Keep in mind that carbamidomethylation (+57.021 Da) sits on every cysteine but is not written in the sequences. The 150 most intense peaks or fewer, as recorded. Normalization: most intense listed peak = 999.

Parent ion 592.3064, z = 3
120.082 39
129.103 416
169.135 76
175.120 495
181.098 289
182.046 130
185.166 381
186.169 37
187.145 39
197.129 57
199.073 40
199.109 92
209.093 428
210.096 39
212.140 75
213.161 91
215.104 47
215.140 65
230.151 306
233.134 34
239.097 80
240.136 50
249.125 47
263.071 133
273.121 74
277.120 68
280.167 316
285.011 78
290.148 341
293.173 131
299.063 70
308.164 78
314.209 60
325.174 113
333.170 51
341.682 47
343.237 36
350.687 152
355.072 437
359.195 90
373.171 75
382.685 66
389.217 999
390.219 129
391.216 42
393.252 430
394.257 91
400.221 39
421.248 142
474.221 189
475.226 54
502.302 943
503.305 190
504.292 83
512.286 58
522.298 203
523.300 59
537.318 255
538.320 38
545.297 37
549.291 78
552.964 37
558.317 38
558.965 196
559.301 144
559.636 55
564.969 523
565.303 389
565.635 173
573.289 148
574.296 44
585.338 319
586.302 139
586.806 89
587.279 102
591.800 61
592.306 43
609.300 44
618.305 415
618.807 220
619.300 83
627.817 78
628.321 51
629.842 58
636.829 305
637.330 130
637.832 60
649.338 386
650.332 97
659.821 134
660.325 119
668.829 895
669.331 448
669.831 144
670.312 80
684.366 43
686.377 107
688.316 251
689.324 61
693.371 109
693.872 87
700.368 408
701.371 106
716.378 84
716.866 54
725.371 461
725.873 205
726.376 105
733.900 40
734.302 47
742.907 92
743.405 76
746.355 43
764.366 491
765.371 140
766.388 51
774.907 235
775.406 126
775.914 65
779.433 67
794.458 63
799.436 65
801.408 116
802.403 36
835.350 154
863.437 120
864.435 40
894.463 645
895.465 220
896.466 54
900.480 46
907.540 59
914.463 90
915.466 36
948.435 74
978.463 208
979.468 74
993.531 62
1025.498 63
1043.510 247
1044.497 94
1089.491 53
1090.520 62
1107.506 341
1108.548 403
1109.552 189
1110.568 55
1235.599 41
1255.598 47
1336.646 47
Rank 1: EPVITKEDVDM(ox)LVDR - 0.99
Modifications: oxidation on M11
Molecular formula: C75H127N19O28S
Calculated monoisotopic mass: 1773.8819 Da
Precursor mass error: +8.7 ppm
Bond coverage: 14 of 14
Protein: Protein tyrosine phosphatase domain-containing protein 1 (PTPDC1, A2A3K4)
Protein positions: 652-666
Protein's organism: Homo sapiens
Stretches of unproven order: none
Peaks accounted for:
m/z 169.135: internal-PV-CO
m/z 175.120: y1+
m/z 185.166: internal-VI-CO
m/z 186.169: internal-VI-CO isotope
m/z 187.145: internal-IT-CO
m/z 197.129: internal-PV
m/z 199.109: a2+
m/z 209.093: b2-H2O+
m/z 210.096: b2-H2O+ isotope
m/z 212.140: internal-TK-H2O
m/z 213.161: internal-VI
m/z 215.104: internal-DV
m/z 215.140: internal-IT
m/z 230.151: internal-TK
m/z 263.071: internal-DM(ox)
m/z 273.121: y2-NH3+
m/z 290.148: y2+
m/z 293.173: y5-CH4SO++
m/z 308.164: b3-H2O+
m/z 314.209: internal-VIT
m/z 325.174: y5++
m/z 343.237: internal-ITK
m/z 350.687: y6-CH4SO++
m/z 359.195: internal-TKE
m/z 373.171: internal-KED
m/z 382.685: y6++
m/z 389.217: y3+
m/z 390.219: y3+ isotope
m/z 421.248: b4-H2O+
m/z 474.221: internal-TKED
m/z 475.226: internal-VDM(ox)L
m/z 502.302: y4+
m/z 503.305: y4+ isotope
m/z 522.298: b5-H2O+
m/z 523.300: b5-H2O+ isotope
m/z 549.291: y14+++
m/z 585.338: y5-CH4SO+
m/z 586.302: precursor-H2O+++
m/z 592.306: precursor+++
m/z 609.300: y10-H2O++
m/z 618.305: y10++
m/z 618.807: y10++ isotope
m/z 636.829: y11-CH4SO++
m/z 637.330: y11-CH4SO++ isotope
m/z 637.832: y11-CH4SO++ 2nd isotope
m/z 649.338: y5+
m/z 659.821: y11-H2O++
m/z 660.325: y11-H2O++ isotope
m/z 668.829: y11++
m/z 669.331: y11++ isotope
m/z 669.831: y11++ 2nd isotope
m/z 693.371: y12-CH4SO++
m/z 693.872: y12-CH4SO++ isotope
m/z 700.368: y6-CH4SO+
m/z 701.371: y6-CH4SO+ isotope
m/z 725.371: y12++
m/z 725.873: y12++ isotope
m/z 726.376: y12++ 2nd isotope
m/z 742.907: y13-CH4SO++
m/z 743.405: y13-CH4SO++ isotope
m/z 746.355: y6-H2O+
m/z 764.366: y6+
m/z 765.371: y6+ isotope
m/z 766.388: y13-NH3++
m/z 774.907: y13++
m/z 775.406: y13++ isotope
m/z 775.914: y13++ 2nd isotope
m/z 779.433: b7-H2O+
m/z 799.436: y7-CH4SO+
m/z 863.437: y7+
m/z 864.435: y7+ isotope
m/z 894.463: b8-H2O+
m/z 895.465: b8-H2O+ isotope
m/z 896.466: b8-H2O+ 2nd isotope
m/z 914.463: y8-CH4SO+
m/z 915.466: y8-CH4SO+ isotope
m/z 978.463: y8+
m/z 979.468: y8+ isotope
m/z 993.531: b9-H2O+
m/z 1043.510: y9-CH4SO+
m/z 1089.491: y9-H2O+
m/z 1107.506: y9+
m/z 1235.599: y10+
m/z 1255.598: b11-H2O+
m/z 1336.646: y11+

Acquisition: The origin of the sample is Homo sapiens. Peptides were produced with trypsin as the protease. Fragment ions were generated by HCD.